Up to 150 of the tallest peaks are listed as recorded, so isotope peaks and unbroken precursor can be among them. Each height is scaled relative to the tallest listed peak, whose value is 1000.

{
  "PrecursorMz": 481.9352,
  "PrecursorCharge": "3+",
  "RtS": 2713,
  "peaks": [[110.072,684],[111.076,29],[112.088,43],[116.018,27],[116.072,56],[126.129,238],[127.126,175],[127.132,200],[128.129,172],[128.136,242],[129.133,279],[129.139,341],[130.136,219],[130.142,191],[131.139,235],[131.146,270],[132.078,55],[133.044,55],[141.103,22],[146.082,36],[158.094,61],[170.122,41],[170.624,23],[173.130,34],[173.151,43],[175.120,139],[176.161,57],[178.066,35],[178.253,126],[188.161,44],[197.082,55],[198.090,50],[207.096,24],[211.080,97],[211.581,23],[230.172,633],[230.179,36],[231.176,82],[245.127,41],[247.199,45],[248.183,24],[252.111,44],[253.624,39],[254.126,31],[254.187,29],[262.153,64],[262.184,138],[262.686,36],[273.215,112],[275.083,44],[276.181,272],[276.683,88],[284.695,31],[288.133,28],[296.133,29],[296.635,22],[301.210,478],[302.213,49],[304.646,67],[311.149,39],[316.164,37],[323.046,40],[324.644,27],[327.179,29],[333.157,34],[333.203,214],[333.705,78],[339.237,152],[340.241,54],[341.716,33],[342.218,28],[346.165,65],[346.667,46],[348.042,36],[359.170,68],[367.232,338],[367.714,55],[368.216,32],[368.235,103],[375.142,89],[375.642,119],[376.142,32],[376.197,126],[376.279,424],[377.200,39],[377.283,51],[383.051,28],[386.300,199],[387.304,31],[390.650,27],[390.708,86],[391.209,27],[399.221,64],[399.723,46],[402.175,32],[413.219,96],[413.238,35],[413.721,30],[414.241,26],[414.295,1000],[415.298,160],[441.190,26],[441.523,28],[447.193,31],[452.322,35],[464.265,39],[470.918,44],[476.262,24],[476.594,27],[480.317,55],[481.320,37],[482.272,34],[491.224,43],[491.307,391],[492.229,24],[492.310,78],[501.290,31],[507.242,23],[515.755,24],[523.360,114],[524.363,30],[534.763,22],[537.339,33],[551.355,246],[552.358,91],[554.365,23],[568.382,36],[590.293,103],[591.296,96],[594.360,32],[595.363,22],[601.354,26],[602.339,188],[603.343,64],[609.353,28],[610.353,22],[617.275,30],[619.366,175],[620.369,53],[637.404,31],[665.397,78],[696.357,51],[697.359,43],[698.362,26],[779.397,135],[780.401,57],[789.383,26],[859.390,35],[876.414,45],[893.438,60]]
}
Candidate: [+229.1629]-AIHNC[+57.0215]QDK[+229.1629], probability 0.99
Mods: a TMT 6/10/11-plex tag on the N-terminus, carbamidomethylation on C5 and a TMT 6/10/11-plex tag on K8
Formula: C55[13C]8H104N16[15N]2O18S
Calculated mass: 1442.7706 Da
Cleavages seen: 7 of 7
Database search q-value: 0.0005
From protein: Sigma54 specific transcriptional regulator, Fis family (Dhaf_0531, B8FUV2)
Residues whose order the peaks leave open: none
Fragment matches: 110.072 imm. H; 111.076 imm. H isotope; 126.129 reporter ion; 127.126 reporter ion; 127.132 reporter ion; 128.129 reporter ion; 128.136 reporter ion; 129.133 reporter ion; 129.139 reporter ion; 130.136 reporter ion; 130.142 reporter ion; 131.139 reporter ion; 131.146 reporter ion; 133.044 imm. C(cam); 230.172 cleaved tag; 231.176 cleaved tag isotope; 252.111 internal HN; 273.215 a1; 275.083 internal NC[+57.0215]; 276.181 b3^2; 276.683 b3^2 isotope; 301.210 b1; 302.213 b1 isotope; 333.203 b4^2; 333.705 b4^2 isotope; 376.279 y1; 377.283 y1 isotope; 386.300 a2; 387.304 a2 isotope; 413.219 b5^2; 413.721 b5^2 isotope; 414.295 b2; 415.298 b2 isotope; 476.262 prec-NH3^3; 476.594 prec-NH3^3 isotope; 491.307 y2; 492.310 y2 isotope; 507.242 y6-NH3^2; 515.755 y6^2; 523.360 a3; 524.363 a3 isotope; 534.763 b7^2; 551.355 b3; 552.358 b3 isotope; 601.354 y3-H2O; 602.339 y3-NH3; 603.343 y3-NH3 isotope; 619.366 y3; 620.369 y3 isotope; 637.404 a4; 665.397 b4; 779.397 y4; 780.401 y4 isotope; 876.414 y5-NH3; 893.438 y5

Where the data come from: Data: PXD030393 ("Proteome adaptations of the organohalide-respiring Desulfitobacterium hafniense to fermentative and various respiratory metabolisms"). Species of origin: Desulfitobacterium hafniense DCB-2. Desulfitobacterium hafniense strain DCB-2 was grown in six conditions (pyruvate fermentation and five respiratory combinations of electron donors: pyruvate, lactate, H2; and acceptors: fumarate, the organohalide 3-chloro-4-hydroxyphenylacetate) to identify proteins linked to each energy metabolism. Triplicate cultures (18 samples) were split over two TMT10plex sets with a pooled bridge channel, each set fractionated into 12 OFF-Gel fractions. Cleavage enzyme: trypsin. The fragmentation method was HCD, and the measurements were made on Orbitrap Fusion Lumos.